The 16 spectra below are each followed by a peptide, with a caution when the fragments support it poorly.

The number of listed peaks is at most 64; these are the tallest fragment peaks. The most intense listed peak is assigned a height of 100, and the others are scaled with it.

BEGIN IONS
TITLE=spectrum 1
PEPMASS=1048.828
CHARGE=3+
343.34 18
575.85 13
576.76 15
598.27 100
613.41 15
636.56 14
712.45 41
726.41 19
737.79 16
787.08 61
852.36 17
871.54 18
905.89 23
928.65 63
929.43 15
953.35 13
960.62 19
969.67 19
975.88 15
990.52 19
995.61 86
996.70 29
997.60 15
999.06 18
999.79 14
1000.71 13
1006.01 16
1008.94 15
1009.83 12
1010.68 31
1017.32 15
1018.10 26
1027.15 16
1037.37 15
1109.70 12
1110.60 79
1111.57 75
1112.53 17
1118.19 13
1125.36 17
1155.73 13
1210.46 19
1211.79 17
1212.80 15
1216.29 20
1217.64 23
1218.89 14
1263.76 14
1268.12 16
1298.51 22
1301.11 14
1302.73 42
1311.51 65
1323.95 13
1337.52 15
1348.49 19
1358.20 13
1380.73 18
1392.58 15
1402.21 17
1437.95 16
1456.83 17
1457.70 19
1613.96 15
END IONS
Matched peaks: y3 +APR 343.34, y6 +PSA 598.27, y7 +N 712.45, y9 +PW 995.61, y10 +D 1110.60, y22^2 1210.46, b4 613.41, b5 +L 726.41, b7 +SD 928.65, b9 +PW 1211.79, b12 +SGT 1456.83, b17^2 1018.10, y9 M+1 996.70, b9 M+1 1212.80
Peptide matches:
  (tmt)-APSQLSDPWSGTSS(ph)PQVDPWNPSAAPR [70%]
  (tmt)-APSQLSDPWSGTS(ph)SPQVDPWNPSAAPR [10%]
  something unlisted [20%]
The doubt is over which residue is modified.

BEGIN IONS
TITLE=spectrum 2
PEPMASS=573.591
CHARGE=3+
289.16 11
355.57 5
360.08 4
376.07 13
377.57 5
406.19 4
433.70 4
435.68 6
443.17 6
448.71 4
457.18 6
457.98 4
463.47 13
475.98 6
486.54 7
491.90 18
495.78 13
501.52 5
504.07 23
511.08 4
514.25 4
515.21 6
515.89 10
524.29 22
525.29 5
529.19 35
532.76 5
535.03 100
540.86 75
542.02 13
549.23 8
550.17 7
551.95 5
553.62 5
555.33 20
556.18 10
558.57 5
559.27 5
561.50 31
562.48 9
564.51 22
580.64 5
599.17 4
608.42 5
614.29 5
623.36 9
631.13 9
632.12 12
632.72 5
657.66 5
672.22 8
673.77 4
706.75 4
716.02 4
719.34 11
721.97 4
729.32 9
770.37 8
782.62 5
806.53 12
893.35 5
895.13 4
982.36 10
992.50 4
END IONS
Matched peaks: y2 +NR 289.16, y3 +S 376.07, y4 +Q 504.07, y5 +Q 632.12, y6 +S 719.34, y7 +S 806.53, y8 +S 893.35, b5 729.32, b8-H2O 982.36, b8-H2O^2 491.90, b9-H2O^2 535.03, b10-H3PO4^2 559.27, prec-H3PO4^3 540.86
Peptide matches:
  (tmt)-ASSSS(ph)PSSSQQSNR [70%]
  (tmt)-ASS(ph)SSPSSSQQSNR [10%]
  (tmt)-AS(ph)SSSPSSSQQSNR [10%]
  (tmt)-ASSS(ph)SPSSSQQSNR [5%]
The doubt is over which residue is modified.
Species: Drosophila melanogaster

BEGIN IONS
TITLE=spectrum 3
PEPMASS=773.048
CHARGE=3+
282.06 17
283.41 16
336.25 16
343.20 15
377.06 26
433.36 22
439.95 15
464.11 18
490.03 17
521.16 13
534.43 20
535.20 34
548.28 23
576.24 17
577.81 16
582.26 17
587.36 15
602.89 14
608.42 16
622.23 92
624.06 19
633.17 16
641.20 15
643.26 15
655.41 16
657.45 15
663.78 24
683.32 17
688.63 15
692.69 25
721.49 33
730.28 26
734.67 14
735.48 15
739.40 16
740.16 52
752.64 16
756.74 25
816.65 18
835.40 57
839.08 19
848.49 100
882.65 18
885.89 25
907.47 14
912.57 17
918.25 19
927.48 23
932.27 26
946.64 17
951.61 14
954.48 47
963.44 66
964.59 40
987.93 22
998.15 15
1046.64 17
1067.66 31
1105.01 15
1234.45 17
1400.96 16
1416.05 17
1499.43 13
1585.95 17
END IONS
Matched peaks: y3 +TTR 377.06, y4 +S 464.11, y5 +A 535.20, y6 +S 622.23, y7 +V 721.49, y8 +N 835.40, y9 +Q 963.44, y11^2 +SL 582.26, y19^2 987.93, b1 +(tmt)-L 343.20, b7 954.48, b8 +L 1067.66, b14^2 848.49, b16^2 +SA 927.48, b12-H3PO4^2 692.69, y9 M+1 964.59
Peptide matches:
  (tmt)-LAGS(ph)SNDLSSLQNVSASTTR [60%]
  (tmt)-LAGSS(ph)NDLSSLQNVSASTTR [40%]
The doubt is over which residue is modified.
Species: Drosophila melanogaster

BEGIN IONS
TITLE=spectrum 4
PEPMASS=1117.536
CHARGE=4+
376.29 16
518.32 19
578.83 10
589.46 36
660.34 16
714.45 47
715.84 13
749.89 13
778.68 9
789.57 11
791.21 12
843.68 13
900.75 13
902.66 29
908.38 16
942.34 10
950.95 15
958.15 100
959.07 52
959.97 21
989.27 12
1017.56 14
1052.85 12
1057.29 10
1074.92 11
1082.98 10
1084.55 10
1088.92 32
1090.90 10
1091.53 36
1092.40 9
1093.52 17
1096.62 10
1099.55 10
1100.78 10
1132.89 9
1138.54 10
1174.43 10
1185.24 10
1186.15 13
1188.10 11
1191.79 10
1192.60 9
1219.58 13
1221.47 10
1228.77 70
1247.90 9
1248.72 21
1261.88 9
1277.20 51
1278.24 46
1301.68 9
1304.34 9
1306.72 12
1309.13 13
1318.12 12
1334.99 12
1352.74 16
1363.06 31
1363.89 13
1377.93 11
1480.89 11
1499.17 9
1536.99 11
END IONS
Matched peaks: y1 +K(tmt) 376.29, y3 +AA 518.32, y4 +A 589.46, y5 +A 660.34, y6 +E 789.57, y7 +L 902.66, y8 +D 1017.56, y20^2 1228.77, y21^2 +P 1277.20, b10^2 714.45, b11^2 +A 749.89, b12^2 +G 778.68, b14^2 +ED 900.75, b15^2 +D 958.15, b17^2 +PK(tmt) 1185.24, b22^3 908.38, b22-H2O^2 1352.74
Peptide matches:
  (tmt)-K(tmt)QPEEGAGGDAGEDDPK(tmt)PAAGGTS(ph)DDDDDLEAAAAK(tmt) [65%]
  (tmt)-K(tmt)QPEEGAGGDAGEDDPK(tmt)PAAGGT(ph)SDDDDDLEAAAAK(tmt) [35%]
The doubt is over which residue is modified.
Species: Drosophila melanogaster

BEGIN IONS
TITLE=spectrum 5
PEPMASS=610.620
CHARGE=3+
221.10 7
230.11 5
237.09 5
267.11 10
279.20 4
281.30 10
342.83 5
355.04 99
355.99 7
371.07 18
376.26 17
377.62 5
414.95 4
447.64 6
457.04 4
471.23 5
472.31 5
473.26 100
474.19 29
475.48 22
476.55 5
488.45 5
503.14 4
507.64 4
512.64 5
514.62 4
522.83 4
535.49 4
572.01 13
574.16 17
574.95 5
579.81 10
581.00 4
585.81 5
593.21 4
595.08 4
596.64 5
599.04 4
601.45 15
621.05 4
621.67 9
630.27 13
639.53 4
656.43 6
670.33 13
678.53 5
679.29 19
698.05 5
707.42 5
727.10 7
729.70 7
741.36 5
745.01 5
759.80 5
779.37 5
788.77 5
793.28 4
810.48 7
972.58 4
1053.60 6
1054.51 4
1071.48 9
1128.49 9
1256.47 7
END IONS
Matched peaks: y1 +K(tmt) 376.26, y3 +TP 574.16, b9 1071.48, b10 +G 1128.49, b12 +GA 1256.47, y6-H2O 741.36, b12-H3PO4^2 579.81, b13-H3PO4^2 630.27, y2 or y8^2 473.26, b13-H2O^2 or y12-H3PO4^2 670.33, b13^2 or b14-H3PO4^2 679.29
Peptide matches:
  (ac)-SS(ph)PARS(ph)PSVGGATPK(tmt) [50%]
  (ac)-SS(ph)PARSPS(ph)VGGATPK(tmt) [25%]
  (ac)-S(ph)SPARS(ph)PSVGGATPK(tmt) [10%]
  (ac)-SSPARS(ph)PS(ph)VGGATPK(tmt) [5%]
  something unlisted [10%]
The doubt is over which residue is modified.
Species: Drosophila melanogaster

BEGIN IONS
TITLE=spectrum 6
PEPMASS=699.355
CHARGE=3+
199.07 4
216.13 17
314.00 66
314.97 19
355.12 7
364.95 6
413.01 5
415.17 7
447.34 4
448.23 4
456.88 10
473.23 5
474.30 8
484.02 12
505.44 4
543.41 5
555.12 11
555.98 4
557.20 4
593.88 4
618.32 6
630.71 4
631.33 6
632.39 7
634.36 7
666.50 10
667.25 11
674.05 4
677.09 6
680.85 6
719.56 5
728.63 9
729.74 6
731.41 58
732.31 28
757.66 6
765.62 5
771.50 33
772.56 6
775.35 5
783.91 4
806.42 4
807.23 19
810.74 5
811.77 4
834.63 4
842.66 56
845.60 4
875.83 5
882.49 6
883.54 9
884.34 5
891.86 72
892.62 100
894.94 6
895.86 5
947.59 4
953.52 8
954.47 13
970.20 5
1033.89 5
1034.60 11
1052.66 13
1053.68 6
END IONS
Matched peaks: y2 +S(ph)Q 314.00, y3 +V 413.01, y4 +A 484.02, y5 +A 555.12, b4 618.32, b5 +L 731.41, b8^2 +PEQ 543.41, b9^2 +T 593.88, b12^2 +QQV 771.50, b13^2 +A 807.23, b14^2 +A 842.66, b15^2 +V 891.86, y2-H3PO4 216.13, y5 M+1 555.98, b5 M+1 732.31
Peptide matches:
  (tmt)-STSLLPEQTQQVAAVS(ph)Q [99%]
PTMs: a TMT 6/10/11-plex tag on the N-terminus and phosphorylation on S16
Molecular formula: C83[13C]4H148N22[15N]O34P
Species: Drosophila melanogaster

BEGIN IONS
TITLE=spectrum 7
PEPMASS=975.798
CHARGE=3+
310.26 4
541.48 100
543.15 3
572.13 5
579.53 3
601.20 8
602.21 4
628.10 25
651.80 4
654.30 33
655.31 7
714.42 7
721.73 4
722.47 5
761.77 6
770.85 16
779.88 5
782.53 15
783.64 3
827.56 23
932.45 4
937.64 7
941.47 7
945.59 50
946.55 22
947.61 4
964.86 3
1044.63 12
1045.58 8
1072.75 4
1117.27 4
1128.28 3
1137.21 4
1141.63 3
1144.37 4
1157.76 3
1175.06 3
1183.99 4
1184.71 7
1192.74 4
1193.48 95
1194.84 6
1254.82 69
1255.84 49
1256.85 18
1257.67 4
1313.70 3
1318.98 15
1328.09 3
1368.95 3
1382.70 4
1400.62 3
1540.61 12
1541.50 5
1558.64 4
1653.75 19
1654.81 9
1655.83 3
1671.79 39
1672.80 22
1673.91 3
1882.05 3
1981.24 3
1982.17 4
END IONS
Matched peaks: y5 541.48, y6 +L 654.30, y7 +Q 782.53, y8 +Y 945.59, y9 +V 1044.63, y10 +L 1157.76, y10^2 579.53, y11 +P 1254.82, y11^2 628.10, b8 1141.63, b11 +DGS 1400.62, b13 +GT 1558.64, b13^2 779.88, b14 +L 1671.79, b18^2 1072.75, b20^2 +QL 1193.48, b13-H2O 1540.61, b13-H2O^2 770.85, b14-H2O 1653.75, b14-H2O^2 827.56, b16-H2O^2 932.45, b20-H3PO4^2 1144.37, b21-H3PO4^2 1192.74, b23-H2O^2 1318.98, y6 M+1 655.31, y7 M+1 783.64, y8 M+1 946.55, y9 M+1 1045.58, y11 M+1 1255.84, b13-H2O M+1 1541.50, b14-H2O M+1 1654.81, b14 M+1 1672.80
Peptide matches:
  (tmt)-NLDGDDS(ph)DDGSGTLPLVYQLPTAPR [80%]
  (tmt)-NLDGDDSDDGS(ph)GTLPLVYQLPTAPR [20%]
The doubt is over which residue is modified.
Species: Drosophila melanogaster

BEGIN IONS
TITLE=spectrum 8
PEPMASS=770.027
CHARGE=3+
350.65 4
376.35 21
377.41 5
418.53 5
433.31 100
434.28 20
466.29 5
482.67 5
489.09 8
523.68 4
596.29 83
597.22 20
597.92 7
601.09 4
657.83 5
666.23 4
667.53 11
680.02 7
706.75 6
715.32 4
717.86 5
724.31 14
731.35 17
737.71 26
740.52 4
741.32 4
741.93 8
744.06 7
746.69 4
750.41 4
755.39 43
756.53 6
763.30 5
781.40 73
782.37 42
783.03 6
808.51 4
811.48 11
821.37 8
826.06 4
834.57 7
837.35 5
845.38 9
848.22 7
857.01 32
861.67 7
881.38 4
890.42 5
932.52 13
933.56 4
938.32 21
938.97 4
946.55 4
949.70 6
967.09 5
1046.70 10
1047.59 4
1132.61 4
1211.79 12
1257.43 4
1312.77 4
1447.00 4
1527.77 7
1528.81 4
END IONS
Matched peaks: y1 +K(tmt) 376.35, y2 +G 433.31, y3 +Y 596.29, y4 +A 667.53, y5 +G 724.31, y6 +G 781.40, b3 +(tmt)-DGS 489.09, b6 +GGQ 731.35, b7 +N 845.38, b8 +S 932.52, b9 +N 1046.70, b13 1527.77, b15^2 +GG 821.37, b16^2 +A 857.01, b17^2 +Y 938.32, b18^2 +G 967.09, y13-H3PO4^2 740.52, y16-H3PO4^2 861.67, b13-H2O^2 755.39, b14-H3PO4^2 744.06, prec-H3PO4^3 737.71, y1 M+1 377.41, y2 M+1 434.28, y3 M+1 597.22, y6 M+1 782.37, b9 M+1 1047.59, b13 M+1 1528.81
Peptide matches:
  (tmt)-DGSGGQNSNNS(ph)TVGGAYGK(tmt) [80%]
  (tmt)-DGSGGQNSNNST(ph)VGGAYGK(tmt) [20%]
The doubt is over which residue is modified.

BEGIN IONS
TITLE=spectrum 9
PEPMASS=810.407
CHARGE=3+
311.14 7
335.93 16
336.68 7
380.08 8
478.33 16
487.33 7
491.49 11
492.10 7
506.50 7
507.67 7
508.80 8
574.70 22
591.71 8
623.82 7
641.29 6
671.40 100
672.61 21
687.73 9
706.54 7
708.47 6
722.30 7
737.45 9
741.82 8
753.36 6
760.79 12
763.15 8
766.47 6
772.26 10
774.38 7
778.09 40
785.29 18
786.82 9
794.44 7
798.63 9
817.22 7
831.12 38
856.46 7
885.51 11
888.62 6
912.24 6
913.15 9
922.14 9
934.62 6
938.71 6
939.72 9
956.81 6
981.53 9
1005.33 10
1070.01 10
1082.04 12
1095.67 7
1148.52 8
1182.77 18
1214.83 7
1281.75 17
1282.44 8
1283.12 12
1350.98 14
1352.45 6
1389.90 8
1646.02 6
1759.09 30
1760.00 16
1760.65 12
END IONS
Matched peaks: y3 +PTK(tmt) 574.70, y4 +P 671.40, y7 +PVN 981.53, y7^2 491.49, b6 939.72, b8 +EN 1182.77, b9 +V 1281.75, b13 1759.09, b12-H3PO4^2 774.38, b13-H3PO4^2 831.12, prec-H3PO4^3 778.09, b13 M+1 1760.00
Peptide matches:
  (tmt)-YTSQTEENVS(ph)PVNPPTK(tmt) [90%]
PTMs: a TMT 6/10/11-plex tag on the N-terminus, phosphorylation on S10 and a TMT 6/10/11-plex tag on K17
Molecular formula: C97[13C]8H168N23[15N]2O38P
Species: Drosophila melanogaster

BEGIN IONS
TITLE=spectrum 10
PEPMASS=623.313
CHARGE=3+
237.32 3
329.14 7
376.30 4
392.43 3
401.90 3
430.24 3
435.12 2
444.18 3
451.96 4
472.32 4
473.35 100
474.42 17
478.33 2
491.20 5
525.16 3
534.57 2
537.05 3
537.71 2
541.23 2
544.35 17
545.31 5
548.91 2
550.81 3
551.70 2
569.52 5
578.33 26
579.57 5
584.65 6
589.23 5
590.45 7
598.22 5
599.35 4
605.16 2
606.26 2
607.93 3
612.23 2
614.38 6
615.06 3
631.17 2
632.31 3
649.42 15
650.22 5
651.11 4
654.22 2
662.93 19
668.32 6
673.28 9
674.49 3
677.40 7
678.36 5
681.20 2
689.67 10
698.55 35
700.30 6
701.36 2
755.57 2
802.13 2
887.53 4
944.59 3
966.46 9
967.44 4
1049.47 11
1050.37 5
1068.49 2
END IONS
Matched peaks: y1 +K(tmt) 376.30, y2 +P 473.35, y3 +A 544.35, y4 +E 673.28, y6^2 +TQ 451.96, b7 966.46, b10^2 +TQE 662.93, b11^2 +A 698.55, b5-H3PO4 700.30, b8-H2O 1049.47, b11-H3PO4^2 649.42, y2 M+1 474.42, y3 M+1 545.31, b5-H3PO4 M+1 701.36, b7 M+1 967.44, b8-H2O M+1 1050.37
Peptide matches:
  (tmt)-ADSQS(ph)PATQEAPK(tmt) [90%]
PTMs: a TMT 6/10/11-plex tag on the N-terminus, phosphorylation on S5 and a TMT 6/10/11-plex tag on K13
Molecular formula: C70[13C]8H129N18[15N]2O30P
Species: Drosophila melanogaster

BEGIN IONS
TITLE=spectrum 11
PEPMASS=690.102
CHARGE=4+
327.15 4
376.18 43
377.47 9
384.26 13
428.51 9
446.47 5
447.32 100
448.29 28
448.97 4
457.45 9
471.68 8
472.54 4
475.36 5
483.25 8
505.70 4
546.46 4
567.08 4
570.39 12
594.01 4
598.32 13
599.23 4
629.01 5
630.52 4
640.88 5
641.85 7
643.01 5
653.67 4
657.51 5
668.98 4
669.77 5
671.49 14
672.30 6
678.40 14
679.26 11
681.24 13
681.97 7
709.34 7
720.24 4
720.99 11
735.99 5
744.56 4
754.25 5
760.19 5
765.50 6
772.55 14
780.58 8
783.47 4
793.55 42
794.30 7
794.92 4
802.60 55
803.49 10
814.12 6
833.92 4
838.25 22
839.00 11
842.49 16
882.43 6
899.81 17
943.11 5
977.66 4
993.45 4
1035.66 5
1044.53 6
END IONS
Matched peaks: y3 +NGH 327.15, y4 +G 384.26, y5 +V 483.25, y6 +D 598.32, y13^2 814.12, y14^2 +G 842.49, y15^2 +N 899.81, y16^2 +S 943.11, b2 +(tmt)-LN 457.45, b3 +I 570.39, b4 +T 671.49, b5 +T 772.55, y6 M+1 599.23, b4 M+1 672.30
Peptide matches:
  (tmt)-LNITTTSNGNNDK(tmt)EQADVGNGH [99%]
PTMs: a TMT 6/10/11-plex tag on the N-terminus and a TMT 6/10/11-plex tag on K13
Molecular formula: C107[13C]8H187N33[15N]2O43
Species: Drosophila melanogaster

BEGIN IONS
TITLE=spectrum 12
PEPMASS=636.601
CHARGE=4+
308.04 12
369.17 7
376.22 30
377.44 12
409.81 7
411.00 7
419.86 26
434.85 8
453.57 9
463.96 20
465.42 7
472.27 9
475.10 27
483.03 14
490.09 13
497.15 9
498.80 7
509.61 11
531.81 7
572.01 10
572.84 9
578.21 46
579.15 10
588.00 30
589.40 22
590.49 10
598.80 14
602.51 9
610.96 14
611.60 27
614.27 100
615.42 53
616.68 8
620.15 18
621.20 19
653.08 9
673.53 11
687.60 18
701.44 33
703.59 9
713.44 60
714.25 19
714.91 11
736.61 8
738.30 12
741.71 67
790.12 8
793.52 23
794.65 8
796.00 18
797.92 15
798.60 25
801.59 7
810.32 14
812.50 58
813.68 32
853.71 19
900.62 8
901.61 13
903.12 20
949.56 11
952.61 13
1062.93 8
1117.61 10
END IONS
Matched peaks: y5 614.27, y6 +V 713.44, y7 +V 812.50, y8 +H 949.56, y9^2 +I 531.81, y11^2 +LE 653.08, y15^2 853.71, b5 701.44, b6^2 +H 419.86, b8^2 +SA 498.80, b12^2 741.71, b13^2 +I 797.92, b14^3 +H 578.21, y5 M+1 615.42, y6 M+1 714.25, y7 M+1 813.68
Peptide matches:
  (tmt)-TVAAEHSAQDLEIHVVPTLQR [99%]
PTMs: a TMT 6/10/11-plex tag on the N-terminus
Molecular formula: C108[13C]4H184N31[15N]O35
Species: Drosophila melanogaster

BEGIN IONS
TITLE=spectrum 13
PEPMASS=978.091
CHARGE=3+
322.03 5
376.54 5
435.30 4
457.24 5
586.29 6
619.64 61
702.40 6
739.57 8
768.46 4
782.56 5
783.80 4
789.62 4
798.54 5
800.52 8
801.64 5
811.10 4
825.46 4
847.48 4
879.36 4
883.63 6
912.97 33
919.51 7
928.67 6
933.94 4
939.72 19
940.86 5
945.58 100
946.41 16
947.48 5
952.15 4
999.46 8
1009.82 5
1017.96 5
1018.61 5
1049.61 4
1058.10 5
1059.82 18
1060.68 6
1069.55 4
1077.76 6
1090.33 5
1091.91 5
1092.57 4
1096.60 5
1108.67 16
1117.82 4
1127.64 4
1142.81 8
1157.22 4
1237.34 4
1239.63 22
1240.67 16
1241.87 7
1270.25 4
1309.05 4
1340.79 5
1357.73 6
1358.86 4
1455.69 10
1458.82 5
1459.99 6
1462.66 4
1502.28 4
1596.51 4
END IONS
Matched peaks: y3 +LFR 435.30, y5 +PS 619.64, y6 +T(ph) 800.52, y9 +NID 1142.81, y10 +P 1239.63, y18^2 1117.82, b7 1096.60, b9 +ED 1340.79, b10 +D 1455.69, b15^2 1009.82, y6-H3PO4 702.40, y6-H2O 782.56, b5-H3PO4 768.46, b6-H3PO4 883.63, b8-H3PO4 1127.64, b10-H3PO4 1357.73, b11-H3PO4 1458.82, b12-H3PO4^2 798.54, b16-H3PO4^2 1017.96, b18-H3PO4^2 1157.22, b17-H3PO4^2 or y18-H2O^2 1108.67, prec-H3PO4^3 945.58, y6 M+1 801.64, y10 M+1 1240.67, b10-H3PO4 M+1 1358.86
Peptide matches:
  (tmt)-NIEIS(ph)DDEDDTHPNIDT(ph)PSLFR [90%]
  (tmt)-NIEIS(ph)DDEDDTHPNIDTPS(ph)LFR [10%]
The doubt is over which residue is modified.
PTMs: a TMT 6/10/11-plex tag on the N-terminus, phosphorylation on S5 and phosphorylation on T17
Molecular formula: C115[13C]4H185N30[15N]O51P2
Species: Drosophila melanogaster

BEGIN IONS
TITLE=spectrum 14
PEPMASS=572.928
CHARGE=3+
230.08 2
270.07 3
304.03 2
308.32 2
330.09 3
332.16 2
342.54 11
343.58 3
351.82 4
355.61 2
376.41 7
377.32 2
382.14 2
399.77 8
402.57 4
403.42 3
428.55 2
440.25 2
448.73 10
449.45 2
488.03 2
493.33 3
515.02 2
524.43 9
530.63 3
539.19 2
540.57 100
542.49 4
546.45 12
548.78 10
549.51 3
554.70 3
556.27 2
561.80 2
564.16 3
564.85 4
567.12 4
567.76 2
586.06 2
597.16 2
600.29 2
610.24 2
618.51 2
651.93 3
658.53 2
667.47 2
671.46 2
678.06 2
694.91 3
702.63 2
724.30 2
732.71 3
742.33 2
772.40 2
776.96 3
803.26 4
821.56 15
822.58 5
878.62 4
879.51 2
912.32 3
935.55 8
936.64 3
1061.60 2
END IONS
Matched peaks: y4 376.41, y9 821.56, y10 +G 878.62, y11 +G 935.55, b12^2 671.46, y13-H3PO4 1061.60, b7-H3PO4^2 399.77, b8-H3PO4^2 or b7^2 448.73, prec-H3PO4^3 540.57, y4 M+1 377.32, y11 M+1 936.64
Peptide matches:
  (tmt)-GDRGS(ph)GGPGGAYGSGR [99%]
PTMs: a TMT 6/10/11-plex tag on the N-terminus and phosphorylation on S5
Molecular formula: C63[13C]4H107N23[15N]O27P
Species: Drosophila melanogaster

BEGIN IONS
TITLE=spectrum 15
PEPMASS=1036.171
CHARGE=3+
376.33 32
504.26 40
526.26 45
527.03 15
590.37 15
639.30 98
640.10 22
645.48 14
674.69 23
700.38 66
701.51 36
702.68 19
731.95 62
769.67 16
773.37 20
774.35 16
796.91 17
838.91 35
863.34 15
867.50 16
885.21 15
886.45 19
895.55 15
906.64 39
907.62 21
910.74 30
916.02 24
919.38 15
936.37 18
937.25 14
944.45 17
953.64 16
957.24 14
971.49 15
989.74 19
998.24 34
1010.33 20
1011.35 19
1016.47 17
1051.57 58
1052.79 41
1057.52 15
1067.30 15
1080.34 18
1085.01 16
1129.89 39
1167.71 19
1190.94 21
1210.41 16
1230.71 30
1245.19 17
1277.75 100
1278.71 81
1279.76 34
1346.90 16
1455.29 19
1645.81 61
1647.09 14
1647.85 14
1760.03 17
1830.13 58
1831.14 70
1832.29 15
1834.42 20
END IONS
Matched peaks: y1 +K(tmt) 376.33, y2 +Q 504.26, y4 +PV 700.38, y5 +S(ph) 867.50, y7 +PS 1051.57, y7^2 526.26, y9 +PE 1277.75, y9^2 639.30, y12^2 +GGA 731.95, y15^2 +GGV 838.91, y17^2 +GS 910.74, y19^2 +TG 989.74, y23^2 1167.71, b4 645.48, b8 944.45, b11 +ANT 1230.71, b20 1830.13, y5-H3PO4 769.67, y7-H3PO4 953.64, y9-H3PO4^2 590.37, b20-H2O^2 906.64, b6 or b16^2 773.37, y4 M+1 701.51, y9 M+1 1278.71, b20 M+1 1831.14
Peptide matches:
  (tmt)-NTEAGAGNANTGGSGGVGGAPEPSS(ph)PVQK(tmt) [95%]
PTMs: a TMT 6/10/11-plex tag on the N-terminus, phosphorylation on S25 and a TMT 6/10/11-plex tag on K29
Molecular formula: C119[13C]8H207N36[15N]2O50P
Species: Drosophila melanogaster

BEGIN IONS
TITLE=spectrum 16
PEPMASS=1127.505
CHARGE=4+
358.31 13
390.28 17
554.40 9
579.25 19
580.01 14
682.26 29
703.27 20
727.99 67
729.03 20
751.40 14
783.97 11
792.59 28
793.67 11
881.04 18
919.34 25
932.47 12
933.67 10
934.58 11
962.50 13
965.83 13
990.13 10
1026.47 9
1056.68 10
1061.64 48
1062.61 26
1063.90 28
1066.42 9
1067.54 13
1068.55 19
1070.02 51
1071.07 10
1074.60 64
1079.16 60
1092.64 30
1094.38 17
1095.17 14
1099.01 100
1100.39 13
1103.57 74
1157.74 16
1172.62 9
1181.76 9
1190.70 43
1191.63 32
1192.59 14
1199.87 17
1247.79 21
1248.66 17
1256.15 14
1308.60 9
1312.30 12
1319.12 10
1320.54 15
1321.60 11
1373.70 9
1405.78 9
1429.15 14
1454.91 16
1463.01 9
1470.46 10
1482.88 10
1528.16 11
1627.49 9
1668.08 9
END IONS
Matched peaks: y3 +QSR 390.28, y6 +PTD 703.27, y8 +PK(tmt) 1157.74, y11 +PSI 1454.91, y11^2 727.99, y12^2 +E 792.59, y17^2 1070.02, y21^2 1320.54, b1 +(tmt)-Q 358.31, b3 +PV 554.40, b6 +QSY 932.47, b7 +E 1061.64, b8 +E 1190.70, b9 +G 1247.79, b23^2 1463.01, b8-H2O 1172.62, b7 M+1 1062.61, b8 M+1 1191.63, b9 M+1 1248.66
Peptide matches:
  (tmt)-QPVQSYEEGTS(ph)S(ph)ADELEESESHDEPSIPK(tmt)PTDQSR [30%]
  (tmt)-QPVQSYEEGT(ph)S(ph)SADELEESESHDEPSIPK(tmt)PTDQSR [20%]
  (tmt)-QPVQSYEEGT(ph)SS(ph)ADELEESESHDEPSIPK(tmt)PTDQSR [20%]
  (tmt)-QPVQSYEEGTSSADELEES(ph)ES(ph)HDEPSIPK(tmt)PTDQSR [5%]
  something unlisted [25%]
The doubt is over which residue is modified.

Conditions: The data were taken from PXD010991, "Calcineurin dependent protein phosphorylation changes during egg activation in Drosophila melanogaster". This one is from Drosophila melanogaster. 500-600 oocytes or eggs homogenized, alkylated, acetone-precipitated, trypsin digested, TMT10plex labelled, pooled; high-pH reversed-phase fractionation or TiO2 phosphopeptide enrichment; nanoLC C18 on Orbitrap Fusion, HCD MS2 (global) or MSA SPS-MS3 / neutral-loss-triggered MS3 (phospho). The sample: material: mature oocytes and activated unfertilized eggs (mixed in TMT set); extract: global proteome (high-pH reversed-phase fractions combined); mixed conditions: control and calcineurin-perturbed germline, oocyte and activated egg. Digest: trypsin. Run on Orbitrap Fusion. Fragment masses are of low resolution, good to about 0.5 m/z.